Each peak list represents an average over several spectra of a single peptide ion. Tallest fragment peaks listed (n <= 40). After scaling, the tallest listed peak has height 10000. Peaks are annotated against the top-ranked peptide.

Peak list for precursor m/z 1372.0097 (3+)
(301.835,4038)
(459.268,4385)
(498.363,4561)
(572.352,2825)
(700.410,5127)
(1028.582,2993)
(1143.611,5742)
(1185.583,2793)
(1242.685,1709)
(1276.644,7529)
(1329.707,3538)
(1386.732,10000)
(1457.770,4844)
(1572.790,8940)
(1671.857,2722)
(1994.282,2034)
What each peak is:
* 459.268 = y4
* 572.352 = y5
* 700.410 = y6
* 1028.582 = y9
* 1143.611 = y10
* 1242.685 = y11
* 1329.707 = y12
* 1386.732 = y13
* 1457.770 = y14
* 1572.790 = y15
* 1671.857 = y16
Suggested sequence: ETTPTTVN[+0.9840]GGTVHFKGEVVNAAC[+57.0215]AVDAGSVDQTVQLGQVR, 0.75; or ETTPTTVNGGTVHFKGEVVN[+0.9840]AAC[+57.0215]AVDAGSVDQTVQLGQVR, 0.15
Too few site-determining ions to place the modification firmly.

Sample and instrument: The sample material stems from Escherichia coli. Fragmentation type: HCD.